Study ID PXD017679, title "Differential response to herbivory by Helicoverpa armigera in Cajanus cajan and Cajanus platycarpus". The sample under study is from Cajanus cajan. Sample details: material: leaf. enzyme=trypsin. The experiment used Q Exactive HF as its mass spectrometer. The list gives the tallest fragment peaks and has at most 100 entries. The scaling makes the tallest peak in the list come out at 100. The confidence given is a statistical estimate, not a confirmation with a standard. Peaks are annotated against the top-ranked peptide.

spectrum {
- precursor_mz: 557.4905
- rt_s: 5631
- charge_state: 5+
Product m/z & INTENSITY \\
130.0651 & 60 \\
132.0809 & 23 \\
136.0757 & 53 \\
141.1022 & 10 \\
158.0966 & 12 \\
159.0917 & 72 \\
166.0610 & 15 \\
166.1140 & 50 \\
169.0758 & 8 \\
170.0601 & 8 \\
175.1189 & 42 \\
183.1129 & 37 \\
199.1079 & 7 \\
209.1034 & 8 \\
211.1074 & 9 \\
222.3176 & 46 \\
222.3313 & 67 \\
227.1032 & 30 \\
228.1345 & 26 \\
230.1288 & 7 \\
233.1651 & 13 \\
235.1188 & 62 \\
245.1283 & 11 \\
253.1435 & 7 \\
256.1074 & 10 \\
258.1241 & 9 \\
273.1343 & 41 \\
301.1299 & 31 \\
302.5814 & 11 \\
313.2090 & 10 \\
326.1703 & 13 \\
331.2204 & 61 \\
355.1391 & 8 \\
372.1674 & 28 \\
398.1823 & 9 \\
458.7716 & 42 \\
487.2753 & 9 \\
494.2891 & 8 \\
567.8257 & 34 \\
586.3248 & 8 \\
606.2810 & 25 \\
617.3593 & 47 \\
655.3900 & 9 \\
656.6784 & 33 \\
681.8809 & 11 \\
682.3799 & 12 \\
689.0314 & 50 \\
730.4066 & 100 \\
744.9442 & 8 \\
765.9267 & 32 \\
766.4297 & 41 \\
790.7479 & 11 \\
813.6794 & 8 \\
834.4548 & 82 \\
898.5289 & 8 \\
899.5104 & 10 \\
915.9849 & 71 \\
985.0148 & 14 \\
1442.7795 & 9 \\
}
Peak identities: {"136.0757": "immonium Y", "159.0917": "immonium W", "166.1140": "y2^2", "175.1189": "y1", "199.1079": "int PE-CO", "209.1034": "int HA", "211.1074": "b2-NH3", "227.1032": "int PE", "228.1345": "b2", "230.1288": "int WA-CO", "235.1188": "int PH", "245.1283": "int PF", "258.1241": "int WA", "273.1343": "int NW-CO", "301.1299": "int NW", "313.2090": "y2-H2O", "326.1703": "int PEV", "331.2204": "y2", "372.1674": "int NWA", "398.1823": "int YPH", "458.7716": "y7^2", "487.2753": "y12^3", "494.2891": "y8^2", "567.8257": "y9^2", "586.3248": "int PFILD", "606.2810": "int PHYHA", "617.3593": "y10^2", "655.3900": "y5-NH3", "656.6784": "y16^3", "681.8809": "y11^2", "682.3799": "y11^2 iso1", "689.0314": "y17^3", "730.4066": "y12^2", "765.9267": "y13^2", "766.4297": "y13^2 iso1", "790.7479": "y20^3", "834.4548": "y14^2", "898.5289": "y7-H2O", "899.5104": "y7-NH3", "915.9849": "y15^2", "1442.7795": "y12-NH3"}
Best candidate: INWAAYPHYHAPEVFAPFILDRR, 99%
Modified residues: none; Chemical formula: C134H187N35O31; Calculated mass: 2782.4132 Da; Precursor mass error: +1.0 ppm; Share of listed intensity explained: 77%; Bond coverage: 15 of 22; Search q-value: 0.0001; Source protein: Prenylcysteine oxidase (KK1_030922, A0A151RY30); Residues: 422-444; Protein's organism: Cajanus cajan; Precursor neutral mass: 2782.416 Da